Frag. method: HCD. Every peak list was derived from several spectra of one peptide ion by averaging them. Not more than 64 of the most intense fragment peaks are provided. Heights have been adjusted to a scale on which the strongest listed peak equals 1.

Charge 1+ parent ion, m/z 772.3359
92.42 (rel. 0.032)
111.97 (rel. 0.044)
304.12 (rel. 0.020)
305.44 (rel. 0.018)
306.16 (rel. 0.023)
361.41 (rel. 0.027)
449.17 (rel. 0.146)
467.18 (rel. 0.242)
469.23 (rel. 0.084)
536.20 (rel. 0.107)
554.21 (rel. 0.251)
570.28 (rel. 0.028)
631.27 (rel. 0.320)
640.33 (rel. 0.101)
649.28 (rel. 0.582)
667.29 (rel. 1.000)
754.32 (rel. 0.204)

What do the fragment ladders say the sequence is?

The neutral mass of the precursor (m/z 772.3359, 1+) is 771.329 Da.

y-ion ladder, read starting at the C-terminus, from H2O plus a proton (19.018):
y? 306.16: +287.14 = perhaps M + R, or T + W (order unknown)
y? 469.23: +163.07 = Y
y? 570.28: +101.05 = T
From the last y ion up to MH+: 202.06 = perhaps D + S (order unknown)

b ions, from the N-terminus, starting at a proton (1.007):
b? 304.12: +303.11 = a gap of unknown composition
b? 467.18: +163.06 = Y
b? 554.21: +87.03 = S
b? 667.29: +113.08 = L/I
From the last b ion to the whole peptide (MH+ - H2O): 87.04 = S

That gives <202.06>TYSLS; these steps do not settle the rest. I and L are not distinguished.

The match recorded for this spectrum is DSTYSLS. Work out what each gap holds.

- DS: calculated 202.059, observed 202.06
Its calculated mass is 771.329 Da, and the precursor gives 771.329.

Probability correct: 99%
Peak annotations: b3 304.12, y3 306.16, b4-H2O 449.17, b4 467.18, y4 469.23, b5-H2O 536.20, b5 554.21, y5 570.28, b6-H2O 649.28, b6 667.29, precursor-H2O 754.32